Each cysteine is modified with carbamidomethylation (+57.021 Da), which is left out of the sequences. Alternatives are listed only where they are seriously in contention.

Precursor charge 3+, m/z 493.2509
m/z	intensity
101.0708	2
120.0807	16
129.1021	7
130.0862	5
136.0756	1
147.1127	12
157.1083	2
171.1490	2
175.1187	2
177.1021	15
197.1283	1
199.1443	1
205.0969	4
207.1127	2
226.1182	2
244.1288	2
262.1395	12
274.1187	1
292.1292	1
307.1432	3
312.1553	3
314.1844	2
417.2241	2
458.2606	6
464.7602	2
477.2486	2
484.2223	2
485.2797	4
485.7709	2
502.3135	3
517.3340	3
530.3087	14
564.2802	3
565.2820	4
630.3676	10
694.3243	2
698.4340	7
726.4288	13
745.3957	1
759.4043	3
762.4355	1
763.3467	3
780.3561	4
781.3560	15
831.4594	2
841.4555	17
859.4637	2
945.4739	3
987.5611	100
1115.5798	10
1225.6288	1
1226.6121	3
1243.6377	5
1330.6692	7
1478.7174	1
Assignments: y1 at 175.12, y5 at 630.37, y6 at 745.40, y8 at 945.47, y10 at 1115.58, y11 at 1243.64, y12 at 1330.67, y1-H2O at 157.11, y11-H2O at 1225.63, y11-NH3 at 1226.61, a2 at 207.11, imm. Q at 101.07, imm. F at 120.08
Top hit: FSQGLAQ[+0.9840]DPTTRR - probable, 90%
Modified residues: deamidation on Q7; Formula: C62H100N20O22; Mass error: -0.8 ppm; Intensity explained: 18%; Backbone bonds with an ion: 7 of 12; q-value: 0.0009; Neutral mass: 1476.731 Da; Order not shown by the fragments: G4-L5, A6-Q7, P9-R12

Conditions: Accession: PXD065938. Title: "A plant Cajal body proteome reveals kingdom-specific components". Taxon: Nicotiana benthamiana. Conditions of this sample: material: leaf nuclear fractions and isolated Cajal bodies; extract: fluorescence-activated sorted nuclei and particles, crosslink reversed; method: label-free, Orbitrap Exploris 480, top20 HCD; pooled peak list. Digestion: trypsin. The software merged each recognised isotope cluster into one peak at charge 1.